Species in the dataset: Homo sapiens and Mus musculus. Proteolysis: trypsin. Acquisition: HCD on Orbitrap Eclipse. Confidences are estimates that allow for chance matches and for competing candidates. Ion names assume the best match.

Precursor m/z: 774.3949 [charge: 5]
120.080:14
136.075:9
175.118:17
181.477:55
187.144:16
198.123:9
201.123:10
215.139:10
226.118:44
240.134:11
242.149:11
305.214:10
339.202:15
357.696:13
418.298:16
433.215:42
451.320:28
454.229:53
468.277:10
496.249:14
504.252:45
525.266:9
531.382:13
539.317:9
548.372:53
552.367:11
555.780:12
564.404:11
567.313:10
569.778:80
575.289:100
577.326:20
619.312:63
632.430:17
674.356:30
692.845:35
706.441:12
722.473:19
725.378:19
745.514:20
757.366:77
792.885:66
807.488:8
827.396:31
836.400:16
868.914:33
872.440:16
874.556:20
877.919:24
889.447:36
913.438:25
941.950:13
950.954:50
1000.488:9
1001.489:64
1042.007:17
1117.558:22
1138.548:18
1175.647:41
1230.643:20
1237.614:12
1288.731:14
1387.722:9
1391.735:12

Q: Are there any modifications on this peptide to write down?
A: Yes. Modification entry: a TMTpro tag on the N-terminus.

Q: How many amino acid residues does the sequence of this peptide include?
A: Peptide length = 35 residues.

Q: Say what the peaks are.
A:
F immonium 120.080
Y immonium 136.075
y1 175.118
internal TL-CO 187.144
internal PQ-CO 198.123
internal VT 201.123
internal TL 215.139
internal PQ 226.118
internal LQ 242.149
whole tag 305.214
internal PQL 339.202
y5 433.215
internal PQLD 454.229
b1 468.277
y6 504.252
b2 539.317
internal PQLDI 567.313
b7 2+ 569.778
y7 575.289
b8 2+ 619.312
y8 674.356
b9 2+ 692.845
b4 725.378
b10 2+ 757.366
b11 2+ 792.885
b12-H2O 2+ 827.396
b12 2+ 836.400
b5 872.440
b13-H2O 2+ 877.919
y10 889.447
b14-H2O 2+ 913.438
b15-H2O 2+ 941.950
b15 2+ 950.954
b16 2+ 1000.488
b6 1001.489
b17-H2O 2+ 1042.007
y12 1117.558
b7 1138.548
y13 1230.643
b8 1237.614

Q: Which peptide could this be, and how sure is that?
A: [TMTpro]-YAGEFEHVFEASTAGVTLQAPQLDINTVAAGGGSR
Conf.: 99%

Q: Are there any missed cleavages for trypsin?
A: None were missed.

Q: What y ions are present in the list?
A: y1, y5, y6, y7, y8, y10, y12 and y13.

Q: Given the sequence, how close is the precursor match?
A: Expected m/z 774.3953; deviation -0.5 ppm.